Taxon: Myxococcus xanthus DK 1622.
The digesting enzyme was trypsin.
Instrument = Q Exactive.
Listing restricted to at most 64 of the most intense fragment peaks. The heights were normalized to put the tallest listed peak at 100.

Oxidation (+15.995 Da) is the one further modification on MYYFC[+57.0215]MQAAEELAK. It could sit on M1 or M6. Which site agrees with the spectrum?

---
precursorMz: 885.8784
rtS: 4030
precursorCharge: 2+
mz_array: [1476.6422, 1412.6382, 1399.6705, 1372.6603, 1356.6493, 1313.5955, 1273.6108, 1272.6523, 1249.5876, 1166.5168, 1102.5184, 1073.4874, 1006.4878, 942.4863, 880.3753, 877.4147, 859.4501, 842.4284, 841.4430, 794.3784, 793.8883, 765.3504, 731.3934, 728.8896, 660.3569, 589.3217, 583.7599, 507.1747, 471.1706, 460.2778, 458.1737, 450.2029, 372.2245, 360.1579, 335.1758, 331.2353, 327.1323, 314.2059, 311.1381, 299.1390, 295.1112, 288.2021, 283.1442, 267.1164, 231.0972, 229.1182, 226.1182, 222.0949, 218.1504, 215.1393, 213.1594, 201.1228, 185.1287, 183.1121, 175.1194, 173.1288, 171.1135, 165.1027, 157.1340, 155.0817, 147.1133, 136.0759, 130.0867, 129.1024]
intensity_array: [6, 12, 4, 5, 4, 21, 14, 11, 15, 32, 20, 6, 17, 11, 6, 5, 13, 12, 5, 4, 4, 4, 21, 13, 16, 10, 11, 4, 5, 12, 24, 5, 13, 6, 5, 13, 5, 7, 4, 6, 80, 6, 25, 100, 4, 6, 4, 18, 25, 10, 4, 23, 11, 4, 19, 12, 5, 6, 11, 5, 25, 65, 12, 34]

With the modification at M6, the peptide reads MYYFC[+57.0215]M[+15.9949]QAAEELAK. Checked against b2 at 295.1112, b3 at 458.1737 and y10 at 1166.5168: M6 fits, no fit for M1.

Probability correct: 99%
Peak labels: 267.1164 a2; 295.1112 b2; 136.0759 immonium Y; 129.1024 y1-H2O; 1166.5168 y10; 218.1504 y2; 283.1442 int YF-CO; 147.1133 y1; 458.1737 b3; 201.1228 y2-NH3; 1313.5955 y11; 731.3934 y7; 1102.5184 y10-CH4SO; 1006.4878 y9; 660.3569 y6; 1249.5876 y11-CH4SO; 859.4501 y8; 331.2353 y3; 842.4284 y8-NH3; 130.0867 y1-NH3; 460.2778 y4; 942.4863 y9-CH4SO; 583.7599 y10++; 157.1340 int LA-CO; 185.1287 int LA; 589.3217 y5; 314.2059 y3-NH3; 299.1390 int YY-CO; 1476.6422 y12; 841.4430 y8-H2O; 471.1706 int YFC[+57.0215]; 327.1323 int YY; 311.1381 int YF